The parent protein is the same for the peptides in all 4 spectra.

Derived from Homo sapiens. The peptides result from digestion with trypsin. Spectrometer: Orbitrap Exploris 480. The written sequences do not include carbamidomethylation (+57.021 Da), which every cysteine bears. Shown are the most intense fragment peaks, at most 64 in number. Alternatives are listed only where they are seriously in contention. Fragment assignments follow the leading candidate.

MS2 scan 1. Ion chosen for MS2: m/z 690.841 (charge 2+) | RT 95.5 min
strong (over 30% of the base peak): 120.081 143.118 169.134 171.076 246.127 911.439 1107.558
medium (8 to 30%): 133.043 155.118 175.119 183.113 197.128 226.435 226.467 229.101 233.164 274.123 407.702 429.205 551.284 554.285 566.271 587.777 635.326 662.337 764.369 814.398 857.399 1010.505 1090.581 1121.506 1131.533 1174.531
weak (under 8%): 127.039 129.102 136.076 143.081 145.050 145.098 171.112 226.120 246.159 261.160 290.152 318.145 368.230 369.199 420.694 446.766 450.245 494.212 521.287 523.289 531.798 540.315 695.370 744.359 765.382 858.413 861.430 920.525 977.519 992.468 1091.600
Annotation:
ion	m/z
y1 +R	175.119
y4 +AFG	450.245
y5 +A	521.287
y6 +N	635.326
y7 +E	764.369
y8 +F	911.439
y9 +V	1010.505
y10 +P	1107.558
y10++	554.285
b2 +CL	274.123
b10-H2O	1131.533
a1	133.043
a2	246.127
internal AA	143.081
internal PV-CO	169.134
internal PV	197.128
internal AAF	290.152
imm F	120.081
Best match: CLPVFENAAFGR (99%)

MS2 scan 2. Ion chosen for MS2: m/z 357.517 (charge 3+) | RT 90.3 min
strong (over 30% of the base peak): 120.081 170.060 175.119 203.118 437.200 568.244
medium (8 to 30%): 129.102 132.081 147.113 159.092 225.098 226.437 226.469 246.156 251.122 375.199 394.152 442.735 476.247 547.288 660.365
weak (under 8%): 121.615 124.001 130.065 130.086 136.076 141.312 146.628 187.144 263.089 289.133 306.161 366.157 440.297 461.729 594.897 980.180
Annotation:
ion	m/z
y1 +R	175.119
y2 +A	246.156
y3 +E	375.199
y4 +T	476.247
y5 +A	547.288
y6 +L	660.365
y8++ +SH	442.735
imm W	159.092
Best match: WSHLATEAR (99%)

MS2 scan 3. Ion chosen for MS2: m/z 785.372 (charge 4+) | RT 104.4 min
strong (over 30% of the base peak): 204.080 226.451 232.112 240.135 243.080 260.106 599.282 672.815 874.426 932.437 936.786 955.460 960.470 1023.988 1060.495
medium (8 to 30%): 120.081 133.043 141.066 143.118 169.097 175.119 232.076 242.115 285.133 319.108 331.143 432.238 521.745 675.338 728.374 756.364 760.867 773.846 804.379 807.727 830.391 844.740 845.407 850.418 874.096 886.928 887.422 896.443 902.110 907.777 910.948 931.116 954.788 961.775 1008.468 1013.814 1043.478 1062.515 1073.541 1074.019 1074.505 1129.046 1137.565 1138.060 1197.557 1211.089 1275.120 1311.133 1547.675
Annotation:
ion	m/z
y1 +R	175.119
y3 +WA	432.238
y5 +GW	675.338
y6 +E	804.379
y8 +GA	932.437
y9 +Q	1060.495
y10 +H	1197.557
y10++	599.282
y11++ +F	672.815
y13++ +SD	773.846
y14++ +L	830.391
y15++ +I	886.928
y16++ +H	955.460
y17++ +H	1023.988
y19++ +QV	1137.565
y20++ +F	1211.089
y20+++	807.727
y21++ +Q	1275.120
y21+++	850.418
y22+++ +A	874.096
y23+++ +T	907.777
y24+++ +S	936.786
y25+++ +A	960.470
y26+++ +C	1013.814
b2 +VC	260.106
b3 +A	331.143
y9-NH3	1043.478
y9-H2O++	521.745
y19-NH3++	1129.046
b10-H2O	1074.505
a2	232.112
internal CA-CO	204.080
internal CA	232.076
internal FH	285.133
internal CAS	319.108
imm F	120.081
imm C(cam)	133.043
y22+++ iso1	874.426
y19++ iso1	1138.060
Best match: VCASTAQFQVHHILSDFHQGAEGWWAR (99%)

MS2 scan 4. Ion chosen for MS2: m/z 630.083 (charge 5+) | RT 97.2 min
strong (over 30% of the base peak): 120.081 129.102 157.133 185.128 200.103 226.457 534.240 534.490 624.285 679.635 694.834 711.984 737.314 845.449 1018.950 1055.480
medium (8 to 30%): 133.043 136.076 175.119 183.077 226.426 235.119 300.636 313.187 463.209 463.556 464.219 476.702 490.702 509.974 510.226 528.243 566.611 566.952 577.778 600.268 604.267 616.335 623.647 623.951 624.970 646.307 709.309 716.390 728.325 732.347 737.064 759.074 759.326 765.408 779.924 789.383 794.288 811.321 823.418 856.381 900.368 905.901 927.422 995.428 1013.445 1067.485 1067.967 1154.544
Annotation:
ion	m/z
y1 +R	175.119
y3 +CQ	463.209
y4 +H	600.268
y4++	300.636
y6 +GA	728.325
y8 +GA	856.381
y9 +A	927.422
y9++	464.219
y11 +GA	1055.480
y11++	528.243
y12 +V	1154.544
y12++	577.778
y13++ +H	646.307
y14++ +P	694.834
y14+++	463.556
y17++ +DFC	905.901
y17+++	604.267
y19++ +PE	1018.950
y19+++	679.635
y20+++ +P	711.984
b2 +LA	185.128
b3 +Q	313.187
b10	1013.445
b10-H2O	995.428
a2	157.133
internal AQ	200.103
internal PH	235.119
imm F	120.081
imm C(cam)	133.043
Best match: LAQASHTCGSPPEDFCPHVGAAGAGAHCQR (99%)

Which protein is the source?
Laminin subunit gamma-3 (LAMC3, Q9Y6N6).